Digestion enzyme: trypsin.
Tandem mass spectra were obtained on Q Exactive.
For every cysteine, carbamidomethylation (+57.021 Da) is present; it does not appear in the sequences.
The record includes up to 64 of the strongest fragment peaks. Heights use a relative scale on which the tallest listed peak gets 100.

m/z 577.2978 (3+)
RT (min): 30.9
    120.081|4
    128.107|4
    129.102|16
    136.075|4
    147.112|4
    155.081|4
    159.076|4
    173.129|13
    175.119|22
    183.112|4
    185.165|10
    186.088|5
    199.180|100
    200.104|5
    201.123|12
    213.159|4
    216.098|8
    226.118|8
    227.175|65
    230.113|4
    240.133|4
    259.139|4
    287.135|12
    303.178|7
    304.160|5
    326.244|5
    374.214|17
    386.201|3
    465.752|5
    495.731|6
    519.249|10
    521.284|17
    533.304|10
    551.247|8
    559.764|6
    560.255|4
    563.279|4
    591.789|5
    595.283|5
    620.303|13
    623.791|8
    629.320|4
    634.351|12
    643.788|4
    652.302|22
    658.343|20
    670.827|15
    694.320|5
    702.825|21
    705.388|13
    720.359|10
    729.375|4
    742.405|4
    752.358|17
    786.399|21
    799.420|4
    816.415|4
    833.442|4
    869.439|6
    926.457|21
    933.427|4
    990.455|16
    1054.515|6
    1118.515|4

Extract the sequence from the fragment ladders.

Precursor (3+) at m/z 577.2978: neutral mass 1728.872 Da.

y series, read from the C-terminus, starting from water plus a proton (19.018):
y1 175.119: +156.101 = R
y2 303.178: +128.059 = Q
y3 374.214: +71.036 = A
y4 521.284: +147.070 = F
y5 658.343: +137.059 = H
y6 729.375: +71.032 = A
y7 786.399: +57.024 = G
y8 933.427: +147.028 = M(+15.99)
y9 990.455: +57.028 = G
y10 1118.515: +128.060 = Q
What is left from the last y ion to MH+: 611.36 = residues not identified by this step

b-ion ladder, read starting at the N-terminus, from a single proton (1.007):
b2 227.175: +226.168 = maybe L/I + L/I
b3 326.244: +99.069 = V

The complement of y 1118.515 lies 286.13 from b 326.244: residues not identified by this step

Partial sequence: (226.168 Da)V(286.13 Da)QGM[Oxidation]GAHFAQR.

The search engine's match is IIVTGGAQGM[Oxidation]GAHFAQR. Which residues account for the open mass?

Gap 226.168 -> II (226.168)
Gap 286.13 -> TGGA (286.128)
Calculated mass 1728.873 Da; observed 1728.872 Da.

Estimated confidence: confident, 99%
Assigned peaks: 175.119: y1, 303.178: y2, 374.214: y3, 521.284: y4, 658.343: y5, 729.375: y6, 786.399: y7, 933.427: y8, 990.455: y9, 495.731: y9(2+), 1118.515: y10, 559.764: y10(2+), 595.283: y11(2+), 623.791: y12(2+), 652.302: y13(2+), 702.825: y14(2+), 752.358: y15(2+), 227.175: b2, 326.244: b3, 869.439: y8-CH4SO, 926.457: y9-CH4SO, 1054.515: y10-CH4SO, 551.247: y10-NH3(2+), 563.279: y11-CH4SO(2+), 591.789: y12-CH4SO(2+), 620.303: y13-CH4SO(2+), 643.788: y13-NH3(2+), 670.827: y14-CH4SO(2+), 720.359: y15-CH4SO(2+), 199.180: a2, 159.076: internal TG, 173.129: internal VT-CO, 183.112: internal VT-H2O, 185.165: internal IV-CO, 186.088: internal QG, 200.104: internal AQ, 201.123: internal VT, 213.159: internal IV, 216.098: internal TGG, 287.135: internal TGGA, 120.081: immonium F
Probably mixed in: SKNEAVLGPQATGTISR (3+), giving 533.304: y5, 629.320: b6, 634.351: y6, 705.388: y7, 742.405: b7, 833.442: y8